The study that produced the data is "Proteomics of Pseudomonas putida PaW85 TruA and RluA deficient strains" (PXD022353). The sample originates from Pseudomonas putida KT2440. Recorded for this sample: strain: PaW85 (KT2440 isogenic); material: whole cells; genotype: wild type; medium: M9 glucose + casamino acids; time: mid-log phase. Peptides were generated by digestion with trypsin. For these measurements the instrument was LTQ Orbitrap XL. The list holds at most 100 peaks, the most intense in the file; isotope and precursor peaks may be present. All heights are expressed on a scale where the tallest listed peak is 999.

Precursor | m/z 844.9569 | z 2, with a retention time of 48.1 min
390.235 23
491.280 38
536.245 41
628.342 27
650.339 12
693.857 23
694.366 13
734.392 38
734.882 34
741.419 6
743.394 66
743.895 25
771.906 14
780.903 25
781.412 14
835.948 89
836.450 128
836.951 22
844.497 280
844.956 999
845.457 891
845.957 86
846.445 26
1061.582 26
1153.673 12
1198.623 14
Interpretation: YRTDKNGIIHTSVGK 99%
Elemental formula: C73H121N23O23
Intensity explained: 88%
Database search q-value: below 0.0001
Protein's organism: Pseudomonas putida
Order not fixed by the main ion series: Y1-D4, K5-I8
Matched peaks: 390.235 y4, 491.280 y5, 536.245 b4, 628.342 y6, 650.339 b11 2+, 693.857 b12 2+, 734.392 b13-H2O 2+, 734.882 b13-NH3 2+, 741.419 y7, 743.394 b13 2+, 743.895 b13 2+ 13C, 771.906 b14 2+, 835.948 precursor-H2O 2+, 836.450 precursor-NH3 2+, 836.951 precursor-NH3 2+ 13C, 844.956 precursor 2+, 845.457 precursor 2+ 13C, 845.957 precursor 2+ 13C2, 1061.582 b9, 1153.673 y11, 1198.623 b10